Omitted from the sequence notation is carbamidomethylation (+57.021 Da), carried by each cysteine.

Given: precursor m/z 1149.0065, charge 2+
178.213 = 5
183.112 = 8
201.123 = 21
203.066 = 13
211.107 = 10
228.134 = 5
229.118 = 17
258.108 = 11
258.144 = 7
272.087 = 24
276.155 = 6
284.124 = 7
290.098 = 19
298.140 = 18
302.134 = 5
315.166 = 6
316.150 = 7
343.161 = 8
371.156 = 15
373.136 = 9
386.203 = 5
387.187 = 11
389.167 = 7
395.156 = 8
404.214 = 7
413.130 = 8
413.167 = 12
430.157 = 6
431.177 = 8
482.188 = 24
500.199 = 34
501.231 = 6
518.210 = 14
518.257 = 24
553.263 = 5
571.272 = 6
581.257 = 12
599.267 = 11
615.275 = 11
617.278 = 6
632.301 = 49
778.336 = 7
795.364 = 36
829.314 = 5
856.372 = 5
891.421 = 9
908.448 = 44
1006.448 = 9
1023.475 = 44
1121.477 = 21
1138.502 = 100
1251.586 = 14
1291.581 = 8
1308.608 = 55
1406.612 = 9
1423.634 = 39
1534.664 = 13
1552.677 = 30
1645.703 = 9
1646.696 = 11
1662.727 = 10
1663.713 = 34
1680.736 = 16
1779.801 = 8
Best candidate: EVSDSVQEDGLN(deam)DLYNNQEK (99%)
PTMs: deamidation on N12
Formula: C94H145N25O42
Mass error: +0.2 ppm
Intensity explained: 87%
Cleavages seen: 17 of 19
Measured neutral mass: 2295.998 Da
Order not shown by the fragments: E1-V2, E19-K20
What each peak is:
178.213 = 5 [n/a]
183.112 = 8 [n/a]
201.123 = 21 [a2]
203.066 = 13 [internal SD]
211.107 = 10 [b2-H2O]
228.134 = 5 [internal VQ]
229.118 = 17 [b2]
258.108 = 11 [internal QE]
258.144 = 7 [y2-H2O]
272.087 = 24 [internal SDS-H2O]
276.155 = 6 [y2]
284.124 = 7 [internal VSD-H2O]
290.098 = 19 [internal SDS]
298.140 = 18 [b3-H2O]
302.134 = 5 [internal VSD]
315.166 = 6 [internal SVQ]
316.150 = 7 [b3]
343.161 = 8 [n/a]
371.156 = 15 [n/a]
373.136 = 9 [internal QED]
386.203 = 5 [y3-H2O]
387.187 = 11 [y3-NH3]
389.167 = 7 [internal VSDS]
395.156 = 8 [n/a]
404.214 = 7 [y3]
413.130 = 8 [n/a]
413.167 = 12 [b4-H2O]
430.157 = 6 [internal QEDG]
431.177 = 8 [b4]
482.188 = 24 [n/a]
500.199 = 34 [b5-H2O]
501.231 = 6 [y4-NH3]
518.210 = 14 [b5]
518.257 = 24 [y4]
553.263 = 5 [n/a]
571.272 = 6 [n/a]
581.257 = 12 [n/a]
599.267 = 11 [b6-H2O]
615.275 = 11 [y5-NH3]
617.278 = 6 [b6]
632.301 = 49 [y5]
778.336 = 7 [y6-NH3]
795.364 = 36 [y6]
829.314 = 5 [n/a]
856.372 = 5 [b8-H2O]
891.421 = 9 [y7-NH3]
908.448 = 44 [y7]
1006.448 = 9 [y8-NH3]
1023.475 = 44 [y8]
1121.477 = 21 [y9-NH3]
1138.502 = 100 [y9]
1251.586 = 14 [y10]
1291.581 = 8 [y11-NH3]
1308.608 = 55 [y11]
1406.612 = 9 [y12-NH3]
1423.634 = 39 [y12]
1534.664 = 13 [y13-H2O]
1552.677 = 30 [y13]
1645.703 = 9 [n/a]
1646.696 = 11 [n/a]
1662.727 = 10 [y14-H2O]
1663.713 = 34 [y14-NH3]
1680.736 = 16 [y14]
1779.801 = 8 [n/a]

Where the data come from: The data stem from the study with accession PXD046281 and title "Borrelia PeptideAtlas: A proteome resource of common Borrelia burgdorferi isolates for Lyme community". The material is from Borreliella burgdorferi. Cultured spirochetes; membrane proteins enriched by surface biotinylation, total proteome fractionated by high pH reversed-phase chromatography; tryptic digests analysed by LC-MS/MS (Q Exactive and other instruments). Conditions of this sample: run type: fraction series; strain: B31-5A4; extract: total proteome, high pH reversed-phase fractionation; fraction: fraction 6.